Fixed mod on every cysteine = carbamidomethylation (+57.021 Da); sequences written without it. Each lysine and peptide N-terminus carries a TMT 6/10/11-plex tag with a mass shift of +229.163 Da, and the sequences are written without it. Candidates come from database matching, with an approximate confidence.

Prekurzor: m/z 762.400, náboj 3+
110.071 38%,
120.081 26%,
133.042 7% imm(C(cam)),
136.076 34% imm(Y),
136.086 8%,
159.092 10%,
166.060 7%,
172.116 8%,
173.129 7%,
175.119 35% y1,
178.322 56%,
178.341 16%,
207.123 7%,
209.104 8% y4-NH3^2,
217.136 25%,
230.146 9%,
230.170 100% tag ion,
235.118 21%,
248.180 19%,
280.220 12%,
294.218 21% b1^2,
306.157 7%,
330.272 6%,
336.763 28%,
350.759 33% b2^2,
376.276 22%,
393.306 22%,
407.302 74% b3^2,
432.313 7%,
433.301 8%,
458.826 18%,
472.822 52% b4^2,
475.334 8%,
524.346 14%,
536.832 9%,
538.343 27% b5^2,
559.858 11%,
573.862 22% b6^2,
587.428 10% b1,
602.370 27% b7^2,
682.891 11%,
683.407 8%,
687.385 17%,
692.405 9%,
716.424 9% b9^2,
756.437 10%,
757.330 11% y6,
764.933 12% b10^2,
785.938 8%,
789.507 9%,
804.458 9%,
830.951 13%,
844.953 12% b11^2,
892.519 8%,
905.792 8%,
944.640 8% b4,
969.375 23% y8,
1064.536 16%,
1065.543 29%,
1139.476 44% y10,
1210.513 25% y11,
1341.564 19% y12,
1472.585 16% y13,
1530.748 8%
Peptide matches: {"KLLMMAGIDD(-h2o)CYTSAR": "75%", "KLLMMAGID(-h2o)DCYTSAR": "10%"}
Localization is not certain.
Source protein: Small ribosomal subunit protein uS5 (RPS2, P15880)
Residues: 212-227
Taxon: Homo sapiens
Neutral mass: 2284.178 Da

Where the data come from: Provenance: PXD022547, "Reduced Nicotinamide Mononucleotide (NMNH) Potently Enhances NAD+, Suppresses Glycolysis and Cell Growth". Species: Homo sapiens. Recorded for this sample: material: cultured cells. The digest was prepared with trypsin. Mass spectrometer: Orbitrap Fusion Lumos. Fragmentation method: HCD.